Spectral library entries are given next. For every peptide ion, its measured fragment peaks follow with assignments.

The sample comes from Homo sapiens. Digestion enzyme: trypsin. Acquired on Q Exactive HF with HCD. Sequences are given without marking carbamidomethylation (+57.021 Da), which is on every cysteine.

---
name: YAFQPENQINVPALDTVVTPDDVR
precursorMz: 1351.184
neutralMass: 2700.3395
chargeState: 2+
ions:
- [227.1028, 3, "int(PE)"]
- [235.1080, 8, "b2"]
- [274.1870, 34, "y2"]
- [276.1344, 9, "int(FQ)"]
- [341.1448, 6, "int(PEN)"]
- [382.1765, 4, "b3"]
- [389.2136, 6, "y3"]
- [399.2021, 4]
- [469.2047, 14, "int(QPEN)"]
- [510.2323, 4, "b4"]
- [554.2942, 4]
- [582.2917, 9, "int(PENQI)"]
- [601.2938, 29, "y5"]
- [679.3023, 5]
- [696.3278, 7, "int(PENQIN)"]
- [702.3413, 26, "y6"]
- [778.3730, 8]
- [795.3991, 22]
- [801.4099, 14, "y7"]
- [833.3425, 3, "b7-NH3"]
- [850.3845, 4]
- [900.4736, 3, "y8"]
- [961.4070, 6, "b8-NH3"]
- [978.4324, 5, "b8"]
- [1001.5250, 22, "y9"]
- [1074.4882, 4, "b9-NH3"]
- [1091.5149, 4, "b9"]
- [1097.5671, 3]
- [1116.5536, 10, "y10"]
- [1229.6307, 5, "y11"]
- [1287.6143, 6]
- [1304.6288, 9, "b11"]
- [1379.7096, 5, "y13-H2O"]
- [1397.7286, 100, "y13"]
- [1496.7996, 12, "y14"]
- [1610.8436, 26, "y15"]
- [1723.9115, 11, "y16"]
- [1724.9316, 13]
- [1966.0054, 4, "y18"]
- [2192.1167, 11, "y20"]
P(correct): 99%

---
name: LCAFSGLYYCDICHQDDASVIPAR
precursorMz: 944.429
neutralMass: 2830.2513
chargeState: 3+
ions:
- [204.0816, 23]
- [254.1490, 49]
- [272.1722, 41]
- [274.1212, 69, "b2"]
- [343.2084, 100, "y3"]
- [345.1594, 50, "b3"]
- [435.1507, 24]
- [456.2932, 34, "y4"]
- [458.2617, 39]
- [713.4340, 60, "y7"]
- [811.3976, 30]
- [828.4652, 37, "y8"]
- [859.4283, 32]
- [868.4343, 35]
- [879.3956, 30]
- [902.4543, 35]
- [939.4570, 27]
- [960.4274, 25, "y16 2+"]
- [1005.5268, 27]
- [1015.5428, 43]
- [1041.9569, 38, "y17 2+"]
- [1042.4509, 57, "y17 2+ 13C"]
- [1071.5417, 54, "y10"]
- [1126.9977, 23, "y19 2+"]
- [1127.5201, 39]
- [1128.0076, 27]
- [1128.6122, 26]
- [1145.5858, 24]
- [1170.5289, 33, "y20 2+"]
- [1197.6505, 28]
- [1208.6028, 44, "y11"]
- [1244.5624, 37]
- [1257.6769, 42]
- [1258.6621, 26]
- [1279.6000, 33, "y22 2+"]
- [1356.7284, 29]
- [1357.7313, 30]
- [1368.6353, 56, "y12"]
- [1432.7057, 23]
- [1597.7498, 26]
P(correct): 99%

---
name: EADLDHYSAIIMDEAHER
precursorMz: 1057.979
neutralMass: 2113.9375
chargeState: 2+
ions:
- [173.1285, 15]
- [175.1190, 8, "y1"]
- [183.1492, 9]
- [201.1232, 12]
- [308.1967, 12]
- [389.2392, 7]
- [512.2579, 12, "y4"]
- [605.3125, 8]
- [622.3577, 8]
- [635.2755, 7]
- [641.2998, 31, "y5"]
- [653.2852, 14, "a6"]
- [663.2733, 12, "b6-H2O"]
- [681.2839, 24, "b6"]
- [756.3250, 11, "y6"]
- [777.3962, 12]
- [786.3677, 17, "y13 2+"]
- [816.3455, 11]
- [826.3350, 7, "b7-H2O"]
- [844.3384, 18]
- [883.9489, 10]
- [887.3670, 24, "y7"]
- [892.4567, 100]
- [931.3793, 7, "b8"]
- [984.4062, 9, "b9-H2O"]
- [1000.4516, 36, "y8"]
- [1002.4217, 10, "b9"]
- [1007.5134, 7]
- [1048.9709, 23, "precursor-H2O 2+"]
- [1097.4896, 6, "b10-H2O"]
- [1113.5370, 21, "y9"]
- [1115.5074, 13, "b10"]
- [1162.5603, 26]
- [1184.5746, 20, "y10"]
- [1261.6276, 12]
- [1271.6053, 64, "y11"]
- [1434.6688, 38, "y12"]
- [1476.7131, 15]
- [1571.7279, 9, "y13"]
- [1686.8163, 10]
P(correct): 99%